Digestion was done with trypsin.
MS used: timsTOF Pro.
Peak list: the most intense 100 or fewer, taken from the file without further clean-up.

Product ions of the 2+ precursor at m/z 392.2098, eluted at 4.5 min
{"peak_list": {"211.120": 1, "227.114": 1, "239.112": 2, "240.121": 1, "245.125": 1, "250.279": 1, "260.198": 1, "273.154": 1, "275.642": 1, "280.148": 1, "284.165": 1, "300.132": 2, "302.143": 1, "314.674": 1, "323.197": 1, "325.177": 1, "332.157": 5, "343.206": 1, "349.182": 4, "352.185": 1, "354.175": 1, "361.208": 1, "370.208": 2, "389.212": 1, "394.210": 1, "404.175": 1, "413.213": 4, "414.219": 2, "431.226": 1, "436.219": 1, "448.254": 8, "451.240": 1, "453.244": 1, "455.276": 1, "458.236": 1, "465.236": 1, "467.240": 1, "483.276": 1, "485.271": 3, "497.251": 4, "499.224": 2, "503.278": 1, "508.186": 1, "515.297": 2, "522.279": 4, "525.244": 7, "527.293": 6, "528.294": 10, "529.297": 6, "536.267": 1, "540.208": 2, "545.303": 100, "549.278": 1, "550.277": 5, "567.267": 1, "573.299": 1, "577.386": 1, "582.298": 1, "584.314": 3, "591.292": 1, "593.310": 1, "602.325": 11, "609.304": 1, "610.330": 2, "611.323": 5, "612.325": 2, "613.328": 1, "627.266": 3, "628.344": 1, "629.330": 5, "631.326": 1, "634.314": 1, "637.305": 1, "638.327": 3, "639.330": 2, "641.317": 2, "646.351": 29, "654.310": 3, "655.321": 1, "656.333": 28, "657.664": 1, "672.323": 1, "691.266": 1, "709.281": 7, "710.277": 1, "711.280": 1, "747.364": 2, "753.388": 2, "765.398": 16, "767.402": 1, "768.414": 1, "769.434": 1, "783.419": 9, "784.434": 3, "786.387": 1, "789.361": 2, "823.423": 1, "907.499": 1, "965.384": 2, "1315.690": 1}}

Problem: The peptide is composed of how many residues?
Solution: Residue count: 7.

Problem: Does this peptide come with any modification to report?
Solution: None.

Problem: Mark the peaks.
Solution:
m/z 349.182: y3
m/z 448.254: y4
m/z 545.303: y5
m/z 273.154: y5^2+
m/z 646.351: y6
m/z 239.112: b2
m/z 609.304: b6
m/z 245.125: y2-17
m/z 332.157: y3-17
m/z 431.226: y4-17
m/z 527.293: y5-18
m/z 628.344: y6-18
m/z 629.330: y6-17
m/z 314.674: y6-18^2+
m/z 591.292: b6-18
m/z 211.120: a2

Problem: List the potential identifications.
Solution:
- HTPVSSR - 99%